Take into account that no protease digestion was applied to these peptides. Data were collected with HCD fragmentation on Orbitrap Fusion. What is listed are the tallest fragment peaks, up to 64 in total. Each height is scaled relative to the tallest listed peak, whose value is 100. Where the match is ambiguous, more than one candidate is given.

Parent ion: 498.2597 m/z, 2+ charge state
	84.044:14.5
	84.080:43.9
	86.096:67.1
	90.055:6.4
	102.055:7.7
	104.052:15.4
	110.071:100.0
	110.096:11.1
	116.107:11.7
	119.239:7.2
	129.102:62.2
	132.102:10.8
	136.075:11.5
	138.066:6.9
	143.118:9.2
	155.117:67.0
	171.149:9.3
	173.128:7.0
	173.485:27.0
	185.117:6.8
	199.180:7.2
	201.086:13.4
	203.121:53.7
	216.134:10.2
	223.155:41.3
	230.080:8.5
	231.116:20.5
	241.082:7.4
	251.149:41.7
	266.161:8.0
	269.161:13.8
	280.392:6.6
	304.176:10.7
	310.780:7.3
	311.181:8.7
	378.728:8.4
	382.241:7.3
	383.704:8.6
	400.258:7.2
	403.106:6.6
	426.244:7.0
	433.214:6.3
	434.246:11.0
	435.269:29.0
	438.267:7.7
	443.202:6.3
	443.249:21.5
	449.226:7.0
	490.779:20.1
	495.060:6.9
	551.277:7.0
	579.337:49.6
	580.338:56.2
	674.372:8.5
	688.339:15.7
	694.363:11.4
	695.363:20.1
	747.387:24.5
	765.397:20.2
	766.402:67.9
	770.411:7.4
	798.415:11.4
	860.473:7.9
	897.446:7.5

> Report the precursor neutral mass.
Mass (neutral) 994.505 Da, computed as (m/z − 1.00728) × 2.

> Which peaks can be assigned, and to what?
y_1 +L (132.102), y_2 +H (269.161), y_5 +GPR (579.337), y_6 +D (694.363), y_7 +A (765.397), b_2 +VM (231.116), y_2-H2O (251.149), y_7-H2O (747.387), a_2 (203.121), internal GPR (311.181), immonium L/I (86.096), immonium M (104.052), immonium H (110.071)

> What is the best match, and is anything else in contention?
VMADGPRHL (confident)

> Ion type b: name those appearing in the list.
b2.

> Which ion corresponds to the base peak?
That's immonium H at m/z 110.071, in other words the immonium ion of histidine.